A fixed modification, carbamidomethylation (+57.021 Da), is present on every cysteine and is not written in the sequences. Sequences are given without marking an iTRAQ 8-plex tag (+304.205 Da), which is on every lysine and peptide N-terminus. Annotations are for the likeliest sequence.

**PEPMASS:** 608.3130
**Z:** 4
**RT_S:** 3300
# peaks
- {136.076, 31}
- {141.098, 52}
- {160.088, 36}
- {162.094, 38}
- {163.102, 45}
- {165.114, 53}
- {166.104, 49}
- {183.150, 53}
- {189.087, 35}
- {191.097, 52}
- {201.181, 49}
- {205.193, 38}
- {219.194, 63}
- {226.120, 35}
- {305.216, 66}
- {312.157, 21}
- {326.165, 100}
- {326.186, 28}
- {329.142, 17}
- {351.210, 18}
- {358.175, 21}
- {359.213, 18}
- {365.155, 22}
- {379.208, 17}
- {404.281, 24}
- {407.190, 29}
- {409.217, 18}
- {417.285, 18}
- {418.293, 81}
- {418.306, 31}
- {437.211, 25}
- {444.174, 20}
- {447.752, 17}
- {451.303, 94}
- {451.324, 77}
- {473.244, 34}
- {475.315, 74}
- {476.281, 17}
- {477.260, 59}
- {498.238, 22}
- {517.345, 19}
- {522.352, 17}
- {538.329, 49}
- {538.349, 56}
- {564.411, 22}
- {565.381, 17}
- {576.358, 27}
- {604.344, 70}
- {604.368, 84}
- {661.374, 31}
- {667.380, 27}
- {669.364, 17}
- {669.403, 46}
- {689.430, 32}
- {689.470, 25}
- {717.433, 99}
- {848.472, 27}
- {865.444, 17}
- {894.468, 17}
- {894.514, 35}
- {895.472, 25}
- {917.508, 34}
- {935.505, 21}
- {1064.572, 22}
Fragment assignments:
451.324 y1
538.349 y2
669.403 y3
894.514 y5
447.752 y5++
418.293 b1
475.315 b2
604.368 b3
717.433 b4
848.472 b5
935.505 b6
1064.572 b7
917.508 b6-H2O
576.358 a3
Putative peptide: LGEIMSEFPLDPQMSK, 99%
Chemical formula: C94[13C]14H176N24[15N]2O32S2
Calculated mass: 2429.2796 Da
Precursor mass error: -23.3 ppm
Intensity explained: 29%
Bond coverage: 11 of 15
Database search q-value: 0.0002
Precursor neutral mass: 2429.223 Da

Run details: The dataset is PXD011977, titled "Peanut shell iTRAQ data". Biological source: Arachis hypogaea. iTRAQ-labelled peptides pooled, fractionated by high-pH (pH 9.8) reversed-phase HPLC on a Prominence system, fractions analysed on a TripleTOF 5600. Recorded for this sample: run type: fraction series; material: shell; extract: high-pH reversed-phase peptide fraction; itraq channels: mixed treatment conditions. Cleaved with trypsin. The instrument used was TripleTOF 5600.